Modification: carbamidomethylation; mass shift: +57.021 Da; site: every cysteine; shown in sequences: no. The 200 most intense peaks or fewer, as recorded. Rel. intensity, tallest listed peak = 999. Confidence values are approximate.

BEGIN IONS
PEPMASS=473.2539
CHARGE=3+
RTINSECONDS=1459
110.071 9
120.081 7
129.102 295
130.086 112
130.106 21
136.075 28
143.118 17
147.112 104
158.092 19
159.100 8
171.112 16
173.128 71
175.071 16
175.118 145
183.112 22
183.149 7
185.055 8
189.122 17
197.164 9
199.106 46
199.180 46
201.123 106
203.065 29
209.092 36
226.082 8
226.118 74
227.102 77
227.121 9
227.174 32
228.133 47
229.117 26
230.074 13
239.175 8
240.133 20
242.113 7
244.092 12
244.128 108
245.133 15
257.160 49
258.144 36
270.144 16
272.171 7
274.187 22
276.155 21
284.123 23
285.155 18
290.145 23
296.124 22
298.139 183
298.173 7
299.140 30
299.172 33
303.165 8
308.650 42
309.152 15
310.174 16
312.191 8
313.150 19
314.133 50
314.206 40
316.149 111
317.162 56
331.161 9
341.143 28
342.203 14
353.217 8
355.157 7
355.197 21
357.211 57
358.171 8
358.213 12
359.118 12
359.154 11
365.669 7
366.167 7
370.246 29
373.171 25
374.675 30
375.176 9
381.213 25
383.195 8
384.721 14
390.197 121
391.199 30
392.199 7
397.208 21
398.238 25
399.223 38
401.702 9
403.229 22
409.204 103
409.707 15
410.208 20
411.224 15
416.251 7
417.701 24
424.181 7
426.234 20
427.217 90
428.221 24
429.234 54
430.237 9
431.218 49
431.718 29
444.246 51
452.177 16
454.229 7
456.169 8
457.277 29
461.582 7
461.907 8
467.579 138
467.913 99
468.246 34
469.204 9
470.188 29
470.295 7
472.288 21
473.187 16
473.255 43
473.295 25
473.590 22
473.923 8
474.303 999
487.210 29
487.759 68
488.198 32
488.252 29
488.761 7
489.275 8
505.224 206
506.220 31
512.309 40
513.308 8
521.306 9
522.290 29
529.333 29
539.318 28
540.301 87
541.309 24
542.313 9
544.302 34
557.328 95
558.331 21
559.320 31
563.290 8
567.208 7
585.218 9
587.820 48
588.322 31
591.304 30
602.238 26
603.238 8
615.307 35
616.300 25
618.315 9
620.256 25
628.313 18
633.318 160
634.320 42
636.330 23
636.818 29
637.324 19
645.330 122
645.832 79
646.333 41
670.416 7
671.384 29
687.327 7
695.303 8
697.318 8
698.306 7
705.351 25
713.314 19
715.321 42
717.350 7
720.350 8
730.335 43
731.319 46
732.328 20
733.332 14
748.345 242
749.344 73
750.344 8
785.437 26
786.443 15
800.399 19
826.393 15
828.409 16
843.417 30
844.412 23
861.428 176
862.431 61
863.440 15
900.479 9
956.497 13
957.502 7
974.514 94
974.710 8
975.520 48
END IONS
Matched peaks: 129.102 y_1-H2O; 130.086 y_1-NH3; 130.106 y_1-H2O isotope; 147.112 y_1; 173.128 int. SL-CO; 175.071 int. DS-CO; 183.112 int. SL-H2O; 185.055 int. DS-H2O; 199.180 int. LL-CO; 201.123 int. SL; 203.065 int. DS; 226.082 int. NE-H2O; 226.118 b_2-H2O; 227.102 b_2-NH3; 227.121 b_2-H2O isotope; 227.174 int. LL; 229.117 int. LD; 230.074 int. DN; 244.092 int. NE; 244.128 b_2; 245.133 b_2 isotope; 258.144 y_2-H2O; 276.155 y_2; 298.139 int. DSL-H2O; 299.140 int. DSL-H2O isotope; 303.165 a_3; 308.650 y_5-NH3++; 309.152 y_5-NH3++ isotope; 313.150 b_3-H2O; 314.133 b_3-NH3; 314.206 int. SLL; 316.149 int. DSL; 317.162 y_5++; 331.161 b_3; 342.203 int. LLD; 357.211 int. LDK; 358.171 int. KDN; 358.213 int. LDK isotope; 359.118 int. DNE; 359.154 int. DKD; 365.669 y_6-H2O++; 373.171 y_3-NH3; 374.675 y_6++; 375.176 y_6++ isotope; 390.197 y_3; 391.199 y_3 isotope; 392.199 y_3 2nd isotope; 416.251 a_4; 426.234 b_4-H2O; 427.217 b_4-NH3; 428.221 b_4-NH3 isotope; 429.234 int. DSLL; 430.237 int. DSLL isotope; 431.218 y_7++; 431.718 y_7++ isotope; 444.246 b_4; 467.579 precursor-NH3+++; 467.913 precursor-NH3+++ isotope; 468.246 precursor-NH3+++ 2nd isotope; 470.295 int. LLDK; 473.255 precursor+++; 473.590 precursor+++ isotope; 473.923 precursor+++ 2nd isotope; 487.210 y_4-H2O; 487.759 y_8++; 488.198 y_4-NH3; 505.224 y_4; 529.333 a_5; 539.318 b_5-H2O; 540.301 b_5-NH3; 541.309 b_5-NH3 isotope; 542.313 b_5-NH3 2nd isotope; 544.302 y_9++; 557.328 b_5; 558.331 b_5 isotope; 563.290 b_10-NH3++; 587.820 y_10++; 588.322 y_10++ isotope; 615.307 y_5-H2O; 633.318 y_5; 634.320 y_5 isotope; 636.330 b_11++; 636.818 y_11-NH3++; 637.324 y_11-NH3++ isotope; 645.330 y_11++; 645.832 y_11++ isotope; 646.333 y_11++ 2nd isotope; 670.416 b_6; 730.335 y_6-H2O; 731.319 y_6-NH3; 732.328 y_6-NH3 isotope; 733.332 y_6-NH3 2nd isotope; 748.345 y_6; 749.344 y_6 isotope; 750.344 y_6 2nd isotope; 785.437 b_7; 786.443 b_7 isotope; 843.417 y_7-H2O; 861.428 y_7; 862.431 y_7 isotope; 863.440 y_7 2nd isotope; 956.497 y_8-H2O; 957.502 y_8-H2O isotope; 974.514 y_8; 975.520 y_8 isotope
Proposed peptide: KDSLLLDKDNEK, probability 99%
Modified residues: none; Monoisotopic mass: 1416.7460 Da; Mass error: -4.3 ppm; Matched intensity: 64%; Bond coverage: 11 of 11; Protein: Interleukin-1 receptor type 2 (IL1R2, P27930); Organism: Homo sapiens; Observed mass: 1416.740 Da

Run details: The sample under study is from Homo sapiens. Precursor fragmentation: HCD.